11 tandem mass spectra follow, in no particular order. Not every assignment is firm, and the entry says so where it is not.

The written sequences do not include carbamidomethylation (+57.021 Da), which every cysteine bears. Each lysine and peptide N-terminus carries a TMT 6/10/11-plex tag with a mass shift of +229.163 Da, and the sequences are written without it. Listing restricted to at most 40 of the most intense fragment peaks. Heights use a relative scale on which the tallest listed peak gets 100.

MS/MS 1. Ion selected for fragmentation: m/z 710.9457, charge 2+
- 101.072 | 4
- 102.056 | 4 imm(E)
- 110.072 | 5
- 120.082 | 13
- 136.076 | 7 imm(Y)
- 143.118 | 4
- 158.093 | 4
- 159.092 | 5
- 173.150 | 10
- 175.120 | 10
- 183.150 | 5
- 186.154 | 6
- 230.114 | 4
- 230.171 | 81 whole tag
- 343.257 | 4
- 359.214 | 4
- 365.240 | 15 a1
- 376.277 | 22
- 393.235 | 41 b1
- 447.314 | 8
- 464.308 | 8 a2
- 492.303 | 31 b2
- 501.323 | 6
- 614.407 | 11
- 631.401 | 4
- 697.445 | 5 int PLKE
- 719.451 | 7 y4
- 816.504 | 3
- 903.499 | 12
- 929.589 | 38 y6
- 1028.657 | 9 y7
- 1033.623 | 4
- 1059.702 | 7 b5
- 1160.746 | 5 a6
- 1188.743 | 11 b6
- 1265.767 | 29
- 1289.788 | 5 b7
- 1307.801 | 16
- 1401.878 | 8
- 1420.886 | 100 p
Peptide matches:
  YVPLKETI | 0.99
Formula: C62[13C]8H115N11[15N]2O17
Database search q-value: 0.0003
Precursor neutral mass: 1419.877 Da
Termini: one end was not made by the enzyme
Order taken from the database: P3-L4

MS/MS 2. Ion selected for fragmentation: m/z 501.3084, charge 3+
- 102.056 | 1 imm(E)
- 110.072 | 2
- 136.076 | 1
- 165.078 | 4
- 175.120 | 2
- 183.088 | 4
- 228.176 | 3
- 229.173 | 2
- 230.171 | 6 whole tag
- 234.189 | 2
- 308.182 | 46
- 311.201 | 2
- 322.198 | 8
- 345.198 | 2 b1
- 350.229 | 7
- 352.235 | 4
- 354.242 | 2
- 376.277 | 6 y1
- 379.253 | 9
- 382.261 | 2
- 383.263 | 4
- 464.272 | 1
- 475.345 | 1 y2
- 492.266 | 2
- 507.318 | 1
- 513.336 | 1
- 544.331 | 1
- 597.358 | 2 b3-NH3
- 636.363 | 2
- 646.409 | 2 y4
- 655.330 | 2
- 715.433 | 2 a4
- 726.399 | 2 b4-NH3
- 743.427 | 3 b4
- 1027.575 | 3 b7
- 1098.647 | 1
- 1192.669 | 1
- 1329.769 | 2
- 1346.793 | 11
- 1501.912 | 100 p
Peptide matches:
  DRIEIGNVK | 0.90
Formula: C60[13C]8H118N16[15N]2O19
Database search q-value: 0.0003
Precursor neutral mass: 1500.903 Da
Termini: one end was not made by the enzyme
Order taken from the database: R2-E4, G6-N7

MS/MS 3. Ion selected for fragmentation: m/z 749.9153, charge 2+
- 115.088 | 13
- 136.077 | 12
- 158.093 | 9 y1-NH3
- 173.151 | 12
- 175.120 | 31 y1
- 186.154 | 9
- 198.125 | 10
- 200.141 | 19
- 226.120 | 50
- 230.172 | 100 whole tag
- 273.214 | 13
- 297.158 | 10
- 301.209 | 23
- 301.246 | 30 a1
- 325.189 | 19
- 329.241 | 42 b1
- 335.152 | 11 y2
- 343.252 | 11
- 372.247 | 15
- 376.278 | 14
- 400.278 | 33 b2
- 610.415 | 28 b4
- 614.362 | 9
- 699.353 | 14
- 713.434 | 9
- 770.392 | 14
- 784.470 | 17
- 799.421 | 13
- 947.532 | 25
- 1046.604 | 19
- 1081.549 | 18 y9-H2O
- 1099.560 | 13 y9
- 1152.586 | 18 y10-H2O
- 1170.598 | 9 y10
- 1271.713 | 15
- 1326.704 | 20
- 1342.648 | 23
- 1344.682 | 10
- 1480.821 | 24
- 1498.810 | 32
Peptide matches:
  VAPIP[Oxidation]QALECR | 0.70
Precursor neutral mass: 1497.816 Da

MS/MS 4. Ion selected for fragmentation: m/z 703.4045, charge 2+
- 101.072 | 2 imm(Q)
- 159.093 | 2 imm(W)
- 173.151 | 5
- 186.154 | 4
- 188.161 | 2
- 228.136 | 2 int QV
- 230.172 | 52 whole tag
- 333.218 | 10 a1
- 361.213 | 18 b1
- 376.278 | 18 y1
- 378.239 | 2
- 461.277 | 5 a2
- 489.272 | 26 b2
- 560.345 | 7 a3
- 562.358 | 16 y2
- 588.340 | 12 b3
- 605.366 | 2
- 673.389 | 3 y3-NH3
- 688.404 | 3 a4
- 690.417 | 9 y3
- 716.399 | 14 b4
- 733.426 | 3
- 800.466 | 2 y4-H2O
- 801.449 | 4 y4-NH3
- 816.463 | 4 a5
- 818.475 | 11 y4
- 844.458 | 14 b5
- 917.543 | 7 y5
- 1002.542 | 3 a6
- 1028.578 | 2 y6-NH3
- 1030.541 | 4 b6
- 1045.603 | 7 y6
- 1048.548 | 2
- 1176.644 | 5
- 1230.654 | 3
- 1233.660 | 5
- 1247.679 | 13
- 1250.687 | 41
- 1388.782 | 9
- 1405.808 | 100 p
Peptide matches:
  MQVQQWK | 0.99
Formula: C58[13C]8H106N14[15N]2O15S
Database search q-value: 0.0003
Precursor neutral mass: 1404.794 Da
Termini: one end was not made by the enzyme
Order taken from the database: none

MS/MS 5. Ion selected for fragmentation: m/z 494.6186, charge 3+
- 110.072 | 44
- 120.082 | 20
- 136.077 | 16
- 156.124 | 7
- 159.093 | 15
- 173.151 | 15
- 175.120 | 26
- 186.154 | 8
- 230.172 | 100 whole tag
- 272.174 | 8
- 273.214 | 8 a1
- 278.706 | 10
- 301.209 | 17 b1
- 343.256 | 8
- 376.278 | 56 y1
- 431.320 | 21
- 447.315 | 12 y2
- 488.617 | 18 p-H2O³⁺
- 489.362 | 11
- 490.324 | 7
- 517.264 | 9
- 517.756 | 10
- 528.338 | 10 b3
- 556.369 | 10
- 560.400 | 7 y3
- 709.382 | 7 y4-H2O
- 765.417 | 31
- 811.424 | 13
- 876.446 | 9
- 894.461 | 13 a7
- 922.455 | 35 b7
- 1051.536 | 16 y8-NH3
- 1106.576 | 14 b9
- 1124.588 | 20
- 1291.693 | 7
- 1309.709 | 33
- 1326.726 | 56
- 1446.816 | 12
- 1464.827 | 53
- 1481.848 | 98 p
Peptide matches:
  AINGGLELAK, carrying a calcium ion in place of two protons (+37.947 Da) at an undetermined site | 0.90
Precursor neutral mass: 1480.834 Da

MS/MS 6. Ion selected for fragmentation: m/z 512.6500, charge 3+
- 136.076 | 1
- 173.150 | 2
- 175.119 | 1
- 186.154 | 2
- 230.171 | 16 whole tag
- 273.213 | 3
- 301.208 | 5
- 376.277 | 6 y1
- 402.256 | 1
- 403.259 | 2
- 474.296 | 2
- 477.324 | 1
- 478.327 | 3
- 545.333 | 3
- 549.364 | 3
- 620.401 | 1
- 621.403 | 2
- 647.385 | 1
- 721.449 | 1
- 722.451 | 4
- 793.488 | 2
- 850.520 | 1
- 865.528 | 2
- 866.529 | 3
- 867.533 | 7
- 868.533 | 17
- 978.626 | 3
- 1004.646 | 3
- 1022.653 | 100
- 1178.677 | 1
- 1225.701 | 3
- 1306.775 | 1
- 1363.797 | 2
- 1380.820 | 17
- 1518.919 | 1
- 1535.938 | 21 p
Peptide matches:
  SKTQQEK | 0.35
Precursor neutral mass: 1534.928 Da

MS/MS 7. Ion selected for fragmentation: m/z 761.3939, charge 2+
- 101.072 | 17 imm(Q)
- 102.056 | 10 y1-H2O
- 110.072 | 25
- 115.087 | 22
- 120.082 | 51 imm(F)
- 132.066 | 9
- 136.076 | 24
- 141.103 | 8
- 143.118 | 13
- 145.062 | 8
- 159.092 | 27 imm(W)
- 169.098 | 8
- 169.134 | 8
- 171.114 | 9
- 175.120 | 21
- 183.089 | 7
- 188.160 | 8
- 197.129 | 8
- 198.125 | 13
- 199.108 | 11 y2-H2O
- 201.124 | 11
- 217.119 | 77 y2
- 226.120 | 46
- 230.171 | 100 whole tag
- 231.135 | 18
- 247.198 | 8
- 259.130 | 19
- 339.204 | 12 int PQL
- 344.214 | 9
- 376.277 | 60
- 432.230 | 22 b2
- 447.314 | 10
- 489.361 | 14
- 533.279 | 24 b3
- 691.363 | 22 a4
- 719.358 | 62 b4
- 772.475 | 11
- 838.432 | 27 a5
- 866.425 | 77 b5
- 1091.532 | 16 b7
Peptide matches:
  SDTWFPQLTPT | 0.99
Formula: C68[13C]4H105N14[15N]O21
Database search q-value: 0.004
Precursor neutral mass: 1520.773 Da
Termini: one end was not made by the enzyme
Order taken from the database: S1-D2, P6-Q7, L8-T9, P10-T11

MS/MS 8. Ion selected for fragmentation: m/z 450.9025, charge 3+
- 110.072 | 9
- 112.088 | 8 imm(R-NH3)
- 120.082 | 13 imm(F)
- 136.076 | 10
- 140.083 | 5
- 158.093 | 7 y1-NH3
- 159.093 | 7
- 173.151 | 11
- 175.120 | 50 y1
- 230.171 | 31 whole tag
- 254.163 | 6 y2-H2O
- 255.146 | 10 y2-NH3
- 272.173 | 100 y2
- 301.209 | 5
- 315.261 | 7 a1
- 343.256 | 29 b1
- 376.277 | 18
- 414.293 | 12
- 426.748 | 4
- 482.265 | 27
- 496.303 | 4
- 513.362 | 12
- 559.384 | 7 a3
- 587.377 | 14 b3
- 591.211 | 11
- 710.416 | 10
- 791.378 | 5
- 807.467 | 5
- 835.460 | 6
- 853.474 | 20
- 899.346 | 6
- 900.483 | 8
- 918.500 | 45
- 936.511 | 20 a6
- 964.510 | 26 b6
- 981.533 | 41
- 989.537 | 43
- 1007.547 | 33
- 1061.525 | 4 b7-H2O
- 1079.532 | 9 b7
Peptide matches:
  LPFIPEDPR with a calcium ion in place of two protons (+37.947 Da); the site is not settled | 0.90
Precursor neutral mass: 1349.686 Da

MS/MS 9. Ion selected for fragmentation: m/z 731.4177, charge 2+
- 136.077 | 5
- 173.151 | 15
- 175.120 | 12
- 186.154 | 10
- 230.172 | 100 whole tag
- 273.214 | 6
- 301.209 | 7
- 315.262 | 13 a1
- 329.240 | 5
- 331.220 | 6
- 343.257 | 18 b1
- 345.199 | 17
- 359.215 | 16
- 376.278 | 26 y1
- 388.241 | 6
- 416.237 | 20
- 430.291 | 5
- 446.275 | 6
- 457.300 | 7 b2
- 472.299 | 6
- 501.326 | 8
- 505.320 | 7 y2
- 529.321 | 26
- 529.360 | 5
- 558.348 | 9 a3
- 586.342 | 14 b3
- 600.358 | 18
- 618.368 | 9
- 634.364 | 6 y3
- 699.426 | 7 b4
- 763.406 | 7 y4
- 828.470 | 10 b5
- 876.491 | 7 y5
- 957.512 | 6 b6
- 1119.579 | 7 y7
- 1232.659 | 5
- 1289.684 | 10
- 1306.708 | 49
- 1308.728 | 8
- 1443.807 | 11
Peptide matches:
  LNELEEEK | 0.90
Formula: C58[13C]8H110N12[15N]2O22
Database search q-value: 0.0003
Precursor neutral mass: 1460.821 Da
Termini: one end was not made by the enzyme
Order taken from the database: none

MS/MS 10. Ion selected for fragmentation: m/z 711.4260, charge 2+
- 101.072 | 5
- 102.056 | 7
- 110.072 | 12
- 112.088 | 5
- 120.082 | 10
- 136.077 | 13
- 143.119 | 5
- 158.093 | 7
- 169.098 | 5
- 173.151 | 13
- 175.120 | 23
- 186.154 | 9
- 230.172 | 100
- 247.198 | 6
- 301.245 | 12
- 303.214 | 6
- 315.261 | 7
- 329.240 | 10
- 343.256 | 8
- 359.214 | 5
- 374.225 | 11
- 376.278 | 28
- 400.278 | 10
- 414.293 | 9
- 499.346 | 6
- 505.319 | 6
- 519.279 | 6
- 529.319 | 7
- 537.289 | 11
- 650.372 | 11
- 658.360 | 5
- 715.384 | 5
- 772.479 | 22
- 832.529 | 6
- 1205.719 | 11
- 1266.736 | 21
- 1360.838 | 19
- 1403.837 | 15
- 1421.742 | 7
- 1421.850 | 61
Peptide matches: none found
Precursor neutral mass: 1420.837 Da

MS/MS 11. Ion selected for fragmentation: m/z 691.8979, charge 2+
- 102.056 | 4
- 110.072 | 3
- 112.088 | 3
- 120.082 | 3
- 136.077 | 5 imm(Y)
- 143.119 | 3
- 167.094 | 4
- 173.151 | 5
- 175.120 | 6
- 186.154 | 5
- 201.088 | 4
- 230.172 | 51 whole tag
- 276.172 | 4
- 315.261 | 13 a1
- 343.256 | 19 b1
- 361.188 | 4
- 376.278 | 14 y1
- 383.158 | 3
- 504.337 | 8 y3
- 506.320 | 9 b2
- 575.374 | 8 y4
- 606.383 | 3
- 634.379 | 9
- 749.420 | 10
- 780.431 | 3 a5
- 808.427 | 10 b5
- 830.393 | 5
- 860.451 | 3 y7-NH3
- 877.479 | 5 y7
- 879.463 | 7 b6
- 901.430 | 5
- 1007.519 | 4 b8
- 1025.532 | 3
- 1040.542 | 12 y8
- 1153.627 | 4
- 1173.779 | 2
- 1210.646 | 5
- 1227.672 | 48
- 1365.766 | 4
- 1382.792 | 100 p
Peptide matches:
  LYAACAAGK | 0.99
Formula: C56[13C]8H105N13[15N]2O16S
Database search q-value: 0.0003
Precursor neutral mass: 1381.781 Da
Termini: one end was not made by the enzyme
Order taken from the database: A3-C5, A7-G8

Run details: The sample analysed here came from Cupriavidus necator H16. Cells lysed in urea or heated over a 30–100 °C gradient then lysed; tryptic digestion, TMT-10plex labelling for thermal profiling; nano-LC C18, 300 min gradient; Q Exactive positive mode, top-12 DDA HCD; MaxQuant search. The peptides come from proteins digested with trypsin. Instrument = Q Exactive. Where isotope peaks gave a fragment's charge, it was converted to its singly charged m/z.